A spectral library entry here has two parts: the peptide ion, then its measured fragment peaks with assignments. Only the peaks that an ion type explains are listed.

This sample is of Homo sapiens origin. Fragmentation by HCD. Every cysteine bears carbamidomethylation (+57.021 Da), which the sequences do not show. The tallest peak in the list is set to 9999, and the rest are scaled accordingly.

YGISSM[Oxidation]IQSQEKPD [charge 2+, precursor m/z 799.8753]
mz 136.076 | h 1687 | ann immonium Y
mz 143.118 | h 133 | ann int. GI-CO
mz 171.112 | h 150 | ann int. GI
mz 193.098 | h 193 | ann a2
mz 201.123 | h 265 | ann int. IS
mz 216.098 | h 304 | ann int. QS
mz 221.092 | h 2690 | ann b2
mz 226.155 | h 160 | ann int. KP
mz 231.097 | h 9999 | ann y2
mz 235.075 | h 305 | ann int. SM[Oxidation]
mz 240.134 | h 1345 | ann int. EK-H2O
mz 258.144 | h 1372 | ann int. EK
mz 322.107 | h 658 | ann int. SSM[Oxidation]
mz 334.176 | h 1231 | ann b3
mz 345.140 | h 601 | ann int. SQE
mz 359.192 | h 3183 | ann y3
mz 368.191 | h 253 | ann int. QEK-H2O
mz 386.204 | h 210 | ann int. QEK
mz 403.195 | h 587 | ann b4-H2O
mz 421.209 | h 975 | ann b4
mz 435.188 | h 302 | ann int. ISSM[Oxidation]
mz 488.236 | h 893 | ann y4
mz 490.232 | h 265 | ann b5-H2O
mz 598.280 | h 241 | ann y5-H2O
mz 599.270 | h 334 | ann y5-NH3
mz 616.291 | h 698 | ann y5
mz 637.271 | h 293 | ann b6-H2O
mz 655.276 | h 814 | ann b6
mz 703.322 | h 2939 | ann y6
mz 740.363 | h 257 | ann a7
mz 767.874 | h 298 | ann prec-CH4SO^2
mz 768.364 | h 819 | ann b7
mz 790.863 | h 648 | ann prec-H2O^2
mz 791.357 | h 842 | ann prec-NH3^2
mz 814.365 | h 1501 | ann y7-NH3
mz 831.383 | h 1831 | ann y7
mz 896.417 | h 773 | ann b8
mz 944.466 | h 2090 | ann y8
mz 1027.509 | h 688 | ann y9-CH4SO
mz 1091.501 | h 1163 | ann y9
mz 1114.529 | h 1340 | ann y10-CH4SO
mz 1176.548 | h 306 | ann b11-CH4SO
mz 1178.541 | h 1882 | ann y10
mz 1240.547 | h 693 | ann b11
mz 1247.572 | h 333 | ann y11-H2O
mz 1265.570 | h 2854 | ann y11
Assignment confidence: 0.99

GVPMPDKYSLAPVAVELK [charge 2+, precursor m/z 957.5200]
mz 129.102 | h 2485 | ann a2
mz 130.086 | h 389 | ann y1-NH3
mz 136.076 | h 235 | ann immonium Y
mz 147.113 | h 1136 | ann y1
mz 157.097 | h 199 | ann b2
mz 171.112 | h 225 | ann int. VA
mz 201.106 | h 2880 | ann int. PM-CO
mz 213.086 | h 213 | ann int. PD
mz 229.101 | h 2231 | ann int. PM
mz 244.129 | h 331 | ann int. DK
mz 254.150 | h 3704 | ann b3
mz 260.197 | h 2173 | ann y2
mz 268.164 | h 1063 | ann int. APV
mz 300.154 | h 233 | ann int. AVE
mz 341.182 | h 3346 | ann int. PDK
mz 371.229 | h 1204 | ann y3-H2O
mz 389.238 | h 1450 | ann y3
mz 441.178 | h 491 | ann int. PMPD
mz 488.308 | h 1141 | ann y4
mz 496.278 | h 469 | ann int. PVAVE
mz 504.242 | h 1413 | ann int. PDKY
mz 559.346 | h 1400 | ann y5
mz 569.275 | h 1214 | ann int. PMPDK
mz 580.292 | h 276 | ann b11^2
mz 591.282 | h 271 | ann int. PDKYS
mz 659.394 | h 322 | ann y12^2
mz 659.899 | h 487 | ann y12^2 M+1
mz 704.360 | h 876 | ann int. PDKYSL
mz 732.340 | h 908 | ann int. PMPDKY
mz 755.467 | h 3522 | ann y7
mz 756.926 | h 363 | ann y14-NH3^2
mz 765.434 | h 8056 | ann y14^2
mz 826.510 | h 2767 | ann y8
mz 830.953 | h 534 | ann y15^2
mz 879.479 | h 9999 | ann y16^2
mz 888.424 | h 324 | ann b8
mz 939.591 | h 421 | ann y9
mz 1026.616 | h 3591 | ann y10
mz 1159.585 | h 1719 | ann b11
mz 1189.687 | h 3623 | ann y11
mz 1317.780 | h 1034 | ann y12
mz 1426.747 | h 570 | ann b14
mz 1529.859 | h 5373 | ann y14
Assignment confidence: 0.99

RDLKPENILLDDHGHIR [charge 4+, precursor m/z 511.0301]
mz 110.072 | h 5139 | ann immonium H
mz 175.119 | h 3228 | ann y1
mz 195.088 | h 1065 | ann int. HG
mz 199.108 | h 978 | ann int. PE-CO
mz 199.181 | h 1333 | ann int. IL-CO
mz 200.139 | h 1574 | ann int. NI-CO
mz 225.099 | h 320 | ann int. DH-CO
mz 227.102 | h 1351 | ann int. PE
mz 227.176 | h 845 | ann int. IL
mz 228.135 | h 1141 | ann int. NI
mz 241.645 | h 397 | ann y4^2
mz 253.094 | h 985 | ann int. DH
mz 255.109 | h 329 | ann b2-NH3
mz 272.136 | h 3050 | ann b2
mz 288.203 | h 932 | ann y2
mz 305.687 | h 1026 | ann b5^2
mz 310.175 | h 5775 | ann y5^2
mz 341.145 | h 1208 | ann int. PEN
mz 357.223 | h 903 | ann a3
mz 358.684 | h 952 | ann y6-H2O^2
mz 361.203 | h 1079 | ann b6-H2O^2
mz 367.689 | h 4549 | ann y6^2
mz 370.208 | h 2054 | ann b6^2
mz 385.219 | h 2957 | ann b3
mz 418.717 | h 2645 | ann b7-NH3^2
mz 425.202 | h 1050 | ann y7^2
mz 425.262 | h 2405 | ann y3
mz 427.231 | h 365 | ann b7^2
mz 454.229 | h 419 | ann int. PENI
mz 465.262 | h 2691 | ann y4-NH3
mz 475.260 | h 1519 | ann b8-NH3^2
mz 481.744 | h 3583 | ann y8^2
mz 482.287 | h 9999 | ann y4
mz 483.773 | h 2963 | ann b8^2
mz 496.289 | h 1186 | ann b4-NH3
mz 506.527 | h 3033 | ann prec-H2O^4
mz 506.777 | h 3791 | ann prec-NH3^4
mz 513.315 | h 6070 | ann b4
mz 520.615 | h 364 | ann b13^3
mz 529.282 | h 398 | ann y9-H2O^2
mz 531.806 | h 410 | ann b9-NH3^2
mz 538.288 | h 3801 | ann y9^2
mz 540.317 | h 1582 | ann b9^2
mz 586.314 | h 365 | ann y10-NH3^2
mz 594.826 | h 1211 | ann y10^2
mz 619.345 | h 2901 | ann y5
mz 642.842 | h 339 | ann y11-H2O^2
mz 651.848 | h 1916 | ann y11^2
mz 654.372 | h 1447 | ann b11^2
mz 707.363 | h 445 | ann y12-H2O^2
mz 711.883 | h 3451 | ann b12^2
mz 716.370 | h 1514 | ann y12^2
mz 734.368 | h 1254 | ann y6
mz 739.403 | h 929 | ann b6
mz 764.894 | h 1046 | ann y13^2
mz 836.433 | h 1139 | ann b7-NH3
mz 849.403 | h 2780 | ann y7
mz 853.462 | h 748 | ann b7
mz 962.484 | h 2203 | ann y8
mz 1075.571 | h 1211 | ann y9
Assignment confidence: 0.99

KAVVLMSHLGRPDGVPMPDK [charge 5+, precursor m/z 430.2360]
mz 110.072 | h 1625 | ann immonium H
mz 129.102 | h 5097 | ann y1-H2O
mz 130.086 | h 2075 | ann y1-NH3
mz 147.113 | h 3288 | ann y1
mz 182.129 | h 577 | ann b2-H2O
mz 183.113 | h 718 | ann b2-NH3
mz 185.091 | h 901 | ann int. PD-CO
mz 197.104 | h 508 | ann int. SH-CO
mz 200.139 | h 871 | ann b2
mz 213.087 | h 1927 | ann int. PD
mz 225.098 | h 1304 | ann int. SH
mz 244.129 | h 496 | ann y2-H2O
mz 262.140 | h 3403 | ann y2
mz 271.213 | h 728 | ann a3
mz 281.197 | h 2065 | ann b3-H2O
mz 282.179 | h 1021 | ann b3-NH3
mz 294.145 | h 565 | ann y5^2
mz 299.208 | h 4870 | ann b3
mz 338.127 | h 586 | ann int. MSH-H2O
mz 341.182 | h 1212 | ann y3-H2O
mz 356.139 | h 861 | ann int. MSH
mz 359.192 | h 9999 | ann y3
mz 370.280 | h 954 | ann a4
mz 398.276 | h 4765 | ann b4
mz 433.750 | h 514 | ann b8^2
mz 473.578 | h 2605 | ann y13^3
mz 487.938 | h 1472 | ann b14^3
mz 488.272 | h 1688 | ann b14^3 M+1
mz 502.588 | h 1111 | ann y14^3
mz 502.923 | h 1446 | ann y14^3 M+1
mz 511.360 | h 873 | ann b5
mz 520.961 | h 1278 | ann b15^3
mz 546.268 | h 1739 | ann y15^3
mz 583.962 | h 881 | ann y16^3
mz 584.298 | h 1128 | ann y16^3 M+1
mz 584.792 | h 1758 | ann y11^2
mz 587.284 | h 1515 | ann y5
mz 641.333 | h 2693 | ann y12^2
mz 709.866 | h 552 | ann y13^2
mz 710.367 | h 650 | ann y13^2 M+1
mz 731.402 | h 1571 | ann b14^2
mz 731.904 | h 2074 | ann b14^2 M+1
mz 753.377 | h 1573 | ann y14^2
mz 753.885 | h 1730 | ann y14^2 M+1
mz 780.939 | h 560 | ann b15^2
mz 810.394 | h 532 | ann y15-NH3^2
Assignment confidence: 0.99

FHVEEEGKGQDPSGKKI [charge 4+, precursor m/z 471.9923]
mz 110.072 | h 1692 | ann immonium H
mz 120.081 | h 1086 | ann immonium F
mz 157.098 | h 297 | ann int. PS-CO
mz 185.092 | h 610 | ann int. PS
mz 186.088 | h 534 | ann int. GQ
mz 186.124 | h 2245 | ann int. GK
mz 201.123 | h 1006 | ann int. VE-CO
mz 209.139 | h 307 | ann int. HV-CO
mz 229.118 | h 718 | ann int. VE
mz 237.135 | h 770 | ann int. HV
mz 242.186 | h 299 | ann y2-H2O
mz 257.141 | h 1992 | ann a2
mz 260.197 | h 1177 | ann y2
mz 273.156 | h 566 | ann int. SGK
mz 285.135 | h 9350 | ann b2
mz 301.114 | h 551 | ann int. GQD
mz 306.198 | h 1684 | ann y6-H2O^2
mz 315.203 | h 9999 | ann y6^2
mz 370.208 | h 894 | ann int. PSGK
mz 371.205 | h 262 | ann int. GKGQ
mz 384.203 | h 3015 | ann b3
mz 427.303 | h 236 | ann y4-H2O
mz 429.210 | h 245 | ann int. KGQD
mz 435.228 | h 293 | ann y16^4
mz 445.313 | h 3437 | ann y4
mz 467.487 | h 535 | ann prec-H2O^4
mz 513.247 | h 1649 | ann b4
mz 514.336 | h 864 | ann y5-H2O
mz 532.346 | h 6493 | ann y5
mz 557.821 | h 229 | ann y11^2
mz 571.271 | h 529 | ann b10^2
mz 611.389 | h 537 | ann y6-H2O
mz 613.333 | h 230 | ann y12-H2O^2
mz 619.775 | h 727 | ann b11-H2O^2
mz 620.271 | h 1164 | ann b11-NH3^2
mz 622.335 | h 259 | ann y12^2
mz 628.782 | h 6713 | ann b11^2
mz 629.398 | h 2932 | ann y6
mz 642.289 | h 1488 | ann b5
mz 677.855 | h 223 | ann y13-H2O^2
mz 678.354 | h 286 | ann y13-H2O^2 M+1
mz 742.375 | h 539 | ann y14-H2O^2
mz 744.433 | h 289 | ann y7
mz 751.380 | h 821 | ann y14^2
mz 771.333 | h 951 | ann b6
mz 828.353 | h 664 | ann b7
mz 929.510 | h 275 | ann y9
Assignment confidence: 0.99

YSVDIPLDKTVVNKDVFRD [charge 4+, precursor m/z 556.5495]
mz 120.081 | h 3020 | ann immonium F
mz 136.076 | h 9999 | ann immonium Y
mz 223.108 | h 2353 | ann a2
mz 251.104 | h 1105 | ann b2
mz 302.135 | h 2553 | ann int. SVD
mz 326.172 | h 1006 | ann int. DIP
mz 437.215 | h 430 | ann y3
mz 454.268 | h 461 | ann int. PLDK
mz 549.303 | h 3056 | ann y14^3
mz 586.991 | h 493 | ann y15^3
mz 651.309 | h 1362 | ann y5
mz 657.352 | h 428 | ann b12-NH3^2
mz 660.871 | h 482 | ann y11^2
mz 661.369 | h 757 | ann y11^2 M+1
mz 675.344 | h 437 | ann b6
mz 718.385 | h 829 | ann y12^2
mz 718.882 | h 935 | ann y12^2 M+1
mz 774.931 | h 757 | ann y13^2
mz 779.403 | h 607 | ann y6
mz 814.936 | h 759 | ann y14-NH3^2
mz 823.450 | h 5224 | ann y14^2
mz 879.995 | h 637 | ann y15^2
mz 893.447 | h 923 | ann y7
mz 937.513 | h 987 | ann y16^2
mz 992.517 | h 859 | ann y8
mz 1091.584 | h 500 | ann y9
mz 1192.625 | h 579 | ann y10
Assignment confidence: 0.99